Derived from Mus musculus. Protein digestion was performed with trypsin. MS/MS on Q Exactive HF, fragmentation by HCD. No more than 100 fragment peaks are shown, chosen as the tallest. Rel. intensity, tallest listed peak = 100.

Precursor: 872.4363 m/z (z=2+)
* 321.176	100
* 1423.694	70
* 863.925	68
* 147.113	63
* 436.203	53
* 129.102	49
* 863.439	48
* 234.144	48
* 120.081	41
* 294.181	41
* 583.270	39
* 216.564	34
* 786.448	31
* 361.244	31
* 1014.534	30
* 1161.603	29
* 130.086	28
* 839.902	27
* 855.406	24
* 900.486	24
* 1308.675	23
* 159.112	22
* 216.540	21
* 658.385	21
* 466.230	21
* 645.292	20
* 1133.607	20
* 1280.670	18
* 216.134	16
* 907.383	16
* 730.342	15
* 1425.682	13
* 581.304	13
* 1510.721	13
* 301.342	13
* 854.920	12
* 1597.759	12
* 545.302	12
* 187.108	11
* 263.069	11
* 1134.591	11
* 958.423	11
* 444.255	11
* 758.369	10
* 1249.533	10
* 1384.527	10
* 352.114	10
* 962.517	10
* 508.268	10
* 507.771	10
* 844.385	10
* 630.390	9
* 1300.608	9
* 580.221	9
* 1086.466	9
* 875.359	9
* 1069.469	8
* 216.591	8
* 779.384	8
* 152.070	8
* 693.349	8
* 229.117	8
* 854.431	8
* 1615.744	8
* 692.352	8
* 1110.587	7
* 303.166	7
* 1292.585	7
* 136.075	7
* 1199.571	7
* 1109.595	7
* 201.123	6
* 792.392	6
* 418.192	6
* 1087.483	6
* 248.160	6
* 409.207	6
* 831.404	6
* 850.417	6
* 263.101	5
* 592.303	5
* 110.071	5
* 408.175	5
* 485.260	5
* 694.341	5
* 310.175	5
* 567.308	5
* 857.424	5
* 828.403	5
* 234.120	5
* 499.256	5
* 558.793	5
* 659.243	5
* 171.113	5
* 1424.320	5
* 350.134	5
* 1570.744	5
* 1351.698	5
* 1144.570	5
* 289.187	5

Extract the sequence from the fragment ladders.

The neutral mass of the precursor (m/z 872.4363, 2+) is 1742.858 Da.

Stepping through the y ions from the C-terminus, beginning from water plus a proton (19.018):
y1 147.113: +128.095 = K
y2 234.144: +87.031 = S
y3 321.176: +87.032 = S
y4 436.203: +115.027 = D
y5 583.270: +147.067 = F
y6 730.342: +147.072 = F
y7 844.385: +114.043 = N
y8 958.423: +114.038 = N
y9 1086.466: +128.043 = Q
y11 1300.608: +214.142 = a gap consistent with L/I + T
Difference between MH+ and the last y ion: 443.26 = residues left unassigned

b series, N-terminal residue first, counted from a proton (1.007):
b2 187.108: +186.101 = a gap consistent with S + V
b4 444.255: +257.147 = a gap consistent with E + K, or R + T
b5 545.302: +101.047 = T
b6 658.385: +113.083 = L/I
b7 786.448: +128.063 = Q
b8 900.486: +114.038 = N
b9 1014.534: +114.048 = N
b10 1161.603: +147.069 = F
b11 1308.675: +147.072 = F
b12 1423.694: +115.019 = D
b13 1510.721: +87.027 = S
b14 1597.759: +87.038 = S
MH+ less water exceeds the last b ion by 128.10, corresponding to K

Putting the steps together: (186.101 Da)(257.147 Da)TLQNNFFDSSK. This is not a full sequence. L is written for L/I.

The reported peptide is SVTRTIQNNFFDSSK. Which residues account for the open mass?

186.101: SV, 186.100 by calculation
257.147: TR, 257.149 by calculation
Total: 1742.859 Da calculated, 1742.858 Da from the precursor.

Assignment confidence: firm
Assigned peaks:
mz,ion
120.081,Imm-F
129.102,y1-18
130.086,y1-17
147.113,y1
159.112,a2
187.108,b2
201.123,internal VT
216.134,y2-18
234.144,y2
263.101,internal FD
303.166,y3-18
321.176,y3
350.134,internal FDS
418.192,y4-18
436.203,y4
444.255,b4
499.256,b9-17^2
507.771,b9^2
508.268,b9^2 13C
545.302,b5
581.304,b10^2
583.270,y5
630.390,a6
658.385,b6
730.342,y6
779.384,y13^2
786.448,b7
844.385,y7
863.439,prec-18^2
863.925,prec-17^2
900.486,b8
958.423,y8
1014.534,b9
1069.469,y9-17
1086.466,y9
1133.607,a10
1144.570,b10-17
1161.603,b10
1199.571,y10
1280.670,a11
1300.608,y11
1308.675,b11
1423.694,b12
1510.721,b13
1597.759,b14